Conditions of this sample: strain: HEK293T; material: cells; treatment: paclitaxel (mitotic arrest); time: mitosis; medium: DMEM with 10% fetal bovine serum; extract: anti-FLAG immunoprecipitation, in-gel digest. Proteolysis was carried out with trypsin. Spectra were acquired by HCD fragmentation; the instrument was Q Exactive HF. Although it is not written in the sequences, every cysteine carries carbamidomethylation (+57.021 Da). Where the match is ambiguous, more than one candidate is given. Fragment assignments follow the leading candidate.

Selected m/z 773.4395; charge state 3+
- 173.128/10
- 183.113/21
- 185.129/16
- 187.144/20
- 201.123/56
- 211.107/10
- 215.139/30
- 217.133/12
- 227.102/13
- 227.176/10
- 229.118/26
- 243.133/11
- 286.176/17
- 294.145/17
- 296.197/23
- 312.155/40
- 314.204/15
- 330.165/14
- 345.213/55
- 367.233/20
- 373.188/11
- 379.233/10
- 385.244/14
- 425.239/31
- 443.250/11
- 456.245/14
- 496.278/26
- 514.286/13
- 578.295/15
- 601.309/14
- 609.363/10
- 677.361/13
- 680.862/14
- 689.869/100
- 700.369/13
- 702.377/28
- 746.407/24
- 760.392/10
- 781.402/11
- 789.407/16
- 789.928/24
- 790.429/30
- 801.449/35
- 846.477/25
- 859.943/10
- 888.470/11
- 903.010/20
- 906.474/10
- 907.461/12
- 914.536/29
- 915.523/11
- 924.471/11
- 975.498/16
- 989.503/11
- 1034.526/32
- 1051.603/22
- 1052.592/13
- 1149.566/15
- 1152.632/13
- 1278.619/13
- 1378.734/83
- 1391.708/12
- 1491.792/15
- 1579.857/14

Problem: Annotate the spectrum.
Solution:
y3 +PTK: 345.213
y6 +TQQ: 702.377
y7 +V: 801.449
y8 +L: 914.536
y10 +TH: 1152.632
y12 +PE: 1378.734
y12^2: 689.869
y13^2 +L: 746.407
y14^2 +S: 789.928
y15^2 +L: 846.477
y16^2 +L: 903.010
b2 +EV: 229.118
b3 +T: 330.165
b4 +L: 443.250
b5 +A: 514.286
y4-NH3: 456.245
y12-H2O^2: 680.862
b2-H2O: 211.107
b3-H2O: 312.155
b4-H2O: 425.239
b5-H2O: 496.278
b6-H2O: 609.363
a2: 201.123
int LA: 185.129
int TL-CO: 187.144
int TL: 215.139
int PE: 227.102
int LL: 227.176
int TLA: 286.176
int VTLA: 385.244
int PETHL: 578.295
int PETHLV: 677.361
y14^2+i: 790.429

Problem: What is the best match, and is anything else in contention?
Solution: EVTLALLSLPETHLVTQQPTK - 0.99

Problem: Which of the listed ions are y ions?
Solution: y3, y6, y7, y8, y10, y12, y13, y14, y15 and y16.

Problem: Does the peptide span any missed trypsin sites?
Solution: Zero missed sites.

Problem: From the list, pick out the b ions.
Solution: b2, b3, b4 and b5.

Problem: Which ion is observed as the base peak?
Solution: Ion: y12^2. m/z: 689.869. Corresponds to the last 12 residues (PETHLVTQQPTK), charge 2+.